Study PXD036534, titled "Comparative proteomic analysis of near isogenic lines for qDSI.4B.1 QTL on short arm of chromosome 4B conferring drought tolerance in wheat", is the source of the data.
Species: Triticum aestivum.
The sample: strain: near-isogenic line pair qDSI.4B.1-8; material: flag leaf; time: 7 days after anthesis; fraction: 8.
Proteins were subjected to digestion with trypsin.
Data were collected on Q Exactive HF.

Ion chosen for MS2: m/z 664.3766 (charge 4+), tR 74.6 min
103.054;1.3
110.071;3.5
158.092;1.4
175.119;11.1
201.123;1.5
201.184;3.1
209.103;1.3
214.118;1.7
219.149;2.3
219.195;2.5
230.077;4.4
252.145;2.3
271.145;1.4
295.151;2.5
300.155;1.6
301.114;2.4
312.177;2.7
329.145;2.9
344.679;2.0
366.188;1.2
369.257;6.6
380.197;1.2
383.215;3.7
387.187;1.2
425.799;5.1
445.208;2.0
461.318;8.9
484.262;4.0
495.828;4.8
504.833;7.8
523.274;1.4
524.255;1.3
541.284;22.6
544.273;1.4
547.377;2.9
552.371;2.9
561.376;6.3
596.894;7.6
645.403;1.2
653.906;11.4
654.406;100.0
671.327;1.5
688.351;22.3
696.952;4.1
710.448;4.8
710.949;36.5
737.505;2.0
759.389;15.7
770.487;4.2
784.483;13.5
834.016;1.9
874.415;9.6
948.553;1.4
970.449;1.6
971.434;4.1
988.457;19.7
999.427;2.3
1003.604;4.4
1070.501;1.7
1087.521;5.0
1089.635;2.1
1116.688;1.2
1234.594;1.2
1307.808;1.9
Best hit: (+304.21)-K(+304.21)LASLADLFVNDAFGTAHR (prob. 99%)
PTMs: an iTRAQ 8-plex tag on the N-terminus and an iTRAQ 8-plex tag on K1; Calculated monoisotopic mass: 2653.4801 Da; Matched intensity: 88%; Precursor neutral mass: 2653.477 Da
Peak annotations: 175.119 -> y1, 312.177 -> y2, 383.215 -> y3, 484.262 -> y4, 541.284 -> y5, 271.145 -> y5(2+), 688.351 -> y6, 344.679 -> y6(2+), 759.389 -> y7, 380.197 -> y7(2+), 874.415 -> y8, 988.457 -> y9, 1087.521 -> y10, 544.273 -> y10(2+), 1234.594 -> y11, 737.505 -> b1, 369.257 -> b1(2+), 425.799 -> b2(2+), 461.318 -> b3(2+), 504.833 -> b4(2+), 561.376 -> b5(2+), 596.894 -> b6(2+), 1307.808 -> b7, 654.406 -> b7(2+), 710.949 -> b8(2+), 784.483 -> b9(2+), 834.016 -> b10(2+), 948.553 -> b12(2+), 158.092 -> y1-NH3, 295.151 -> y2-NH3, 366.188 -> y3-NH3, 523.274 -> y5-H2O, 524.255 -> y5-NH3, 671.327 -> y6-NH3, 970.449 -> y9-H2O, 971.434 -> y9-NH3, 1070.501 -> y10-NH3, 495.828 -> b4-H2O(2+), 552.371 -> b5-H2O(2+), 645.403 -> b7-H2O(2+), 201.123 -> SL internal, 209.103 -> AH internal, 214.118 -> VN internal, 230.077 -> ND internal, 300.155 -> LAD internal, 301.114 -> NDA internal, 329.145 -> VND internal, 387.187 -> SLAD internal, 110.071 -> immonium H